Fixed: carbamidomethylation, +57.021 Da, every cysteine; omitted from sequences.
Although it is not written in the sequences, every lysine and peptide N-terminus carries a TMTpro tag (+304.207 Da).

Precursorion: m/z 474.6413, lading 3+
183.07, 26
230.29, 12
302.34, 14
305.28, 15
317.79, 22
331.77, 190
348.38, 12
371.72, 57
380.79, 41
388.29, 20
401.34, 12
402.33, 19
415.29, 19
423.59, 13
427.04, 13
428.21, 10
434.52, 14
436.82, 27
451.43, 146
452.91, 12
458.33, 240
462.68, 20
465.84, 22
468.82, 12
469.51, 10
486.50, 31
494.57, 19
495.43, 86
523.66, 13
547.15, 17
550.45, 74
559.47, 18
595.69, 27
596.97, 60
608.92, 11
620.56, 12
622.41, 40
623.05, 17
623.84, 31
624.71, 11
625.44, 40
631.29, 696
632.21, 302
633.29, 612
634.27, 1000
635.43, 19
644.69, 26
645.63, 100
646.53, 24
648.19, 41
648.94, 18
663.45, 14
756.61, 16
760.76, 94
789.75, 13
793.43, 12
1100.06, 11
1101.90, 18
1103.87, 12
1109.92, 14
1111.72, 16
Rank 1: NSRPLVK
Estimated confidence: highly likely, 95%
Mods: only the fixed ones
Elemental formula: C51[13C]14H114N14[15N]4O16
Calculated mass: 1420.9011 Da
Mass error: +0.7 ppm
Bonds covered: 3 of 6
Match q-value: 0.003
Protein's organism: Homo sapiens
Precursor neutral mass: 1420.902 Da
Matched peaks: 331.77 b3(2+) | 436.82 b5(2+) | 451.43 y1 | 486.50 b6(2+) | 550.45 y2 | 634.27 a3 | 645.63 y3-18 or b3-17 | 760.76 y4

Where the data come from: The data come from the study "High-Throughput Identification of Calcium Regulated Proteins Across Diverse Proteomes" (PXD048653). The sample comes from Homo sapiens. Recorded for this sample: strain: HEK293T; material: cell lysate, soluble fraction after heating; treatment: thermal gradient 42-62 °C (PISA). The digest was prepared with trypsin. MS/MS on Orbitrap Eclipse, fragmentation by CID. Fragment m/z values are accurate only to about 0.5.